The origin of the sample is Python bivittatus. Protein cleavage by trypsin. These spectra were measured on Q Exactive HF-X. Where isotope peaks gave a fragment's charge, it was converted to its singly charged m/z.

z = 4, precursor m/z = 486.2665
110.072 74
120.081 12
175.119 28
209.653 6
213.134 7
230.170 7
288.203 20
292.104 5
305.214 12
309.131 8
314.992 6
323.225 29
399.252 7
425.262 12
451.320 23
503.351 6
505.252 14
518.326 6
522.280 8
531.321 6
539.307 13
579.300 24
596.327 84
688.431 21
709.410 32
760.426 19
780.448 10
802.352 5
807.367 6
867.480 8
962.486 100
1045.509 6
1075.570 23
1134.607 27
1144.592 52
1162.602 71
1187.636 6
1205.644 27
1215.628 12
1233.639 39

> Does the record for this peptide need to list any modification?
Yes, it carries a TMTpro tag on the N-terminus.

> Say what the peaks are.
175.119 -> y1 +R; 288.203 -> y2 +L; 425.262 -> y3 +H; 213.134 -> y3(2+); 539.307 -> y4 +N; 596.327 -> y5 +G; 709.410 -> y6 +L; 780.448 -> y7 +A; 867.480 -> y8 +S; 760.426 -> b4; 962.486 -> b6 +SD; 1075.570 -> b7 +L; 1162.602 -> b8 +S; 1233.639 -> b9 +A; 522.280 -> y4-NH3; 579.300 -> y5-NH3; 531.321 -> b2-NH3; 1144.592 -> b8-H2O; 1215.628 -> b9-H2O; 1134.607 -> a8; 1205.644 -> a9; 309.131 -> int. GNH; 110.072 -> immonium H; 305.214 -> whole tag

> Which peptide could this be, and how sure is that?
#1 [TMTpro]-SRPDSDLSALGNHLR (firm, 99%)